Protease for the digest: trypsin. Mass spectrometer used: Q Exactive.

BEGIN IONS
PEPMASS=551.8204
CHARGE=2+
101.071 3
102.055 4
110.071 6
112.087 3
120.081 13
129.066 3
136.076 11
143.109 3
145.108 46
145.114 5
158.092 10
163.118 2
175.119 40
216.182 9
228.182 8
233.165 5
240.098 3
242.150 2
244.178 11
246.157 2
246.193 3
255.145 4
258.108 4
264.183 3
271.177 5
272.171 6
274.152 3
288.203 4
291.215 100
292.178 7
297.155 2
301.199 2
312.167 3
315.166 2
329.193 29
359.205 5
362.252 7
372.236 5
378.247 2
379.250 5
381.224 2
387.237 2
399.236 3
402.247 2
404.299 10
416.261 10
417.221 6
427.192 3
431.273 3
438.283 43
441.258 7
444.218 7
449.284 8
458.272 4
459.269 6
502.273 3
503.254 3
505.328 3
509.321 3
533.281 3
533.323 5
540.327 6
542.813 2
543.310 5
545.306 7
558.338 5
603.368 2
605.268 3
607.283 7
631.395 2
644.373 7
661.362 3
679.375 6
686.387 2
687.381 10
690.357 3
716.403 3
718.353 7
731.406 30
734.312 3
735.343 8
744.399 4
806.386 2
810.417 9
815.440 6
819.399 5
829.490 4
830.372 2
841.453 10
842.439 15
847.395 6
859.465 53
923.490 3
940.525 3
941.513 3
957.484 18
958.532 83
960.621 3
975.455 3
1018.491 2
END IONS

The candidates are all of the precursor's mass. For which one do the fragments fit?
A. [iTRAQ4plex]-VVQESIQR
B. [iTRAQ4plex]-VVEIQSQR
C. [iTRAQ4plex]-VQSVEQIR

C fits best. Matched b and y ions: 5 for A, 3 for B and 13 for C.

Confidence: almost certain
Peak assignments: [(101.071, "immonium Q"), (102.055, "immonium E"), (112.087, "immonium R-NH3"), (145.108, "cleaved tag"), (158.092, "y1-NH3"), (175.119, "y1"), (216.182, "a1"), (244.178, "b1"), (271.177, "y2-NH3"), (288.203, "y2"), (297.155, "int. QSV-H2O"), (315.166, "int. QSV"), (372.236, "b2"), (399.236, "y3-NH3"), (416.261, "y3"), (431.273, "a3"), (441.258, "b3-H2O"), (459.269, "b3"), (540.327, "b4-H2O"), (542.813, "precursor-H2O(2+)"), (543.310, "precursor-NH3(2+)"), (545.306, "y4"), (558.338, "b4"), (644.373, "y5"), (687.381, "b5"), (731.406, "y6"), (815.440, "b6"), (841.453, "y7-H2O"), (842.439, "y7-NH3"), (859.465, "y7")]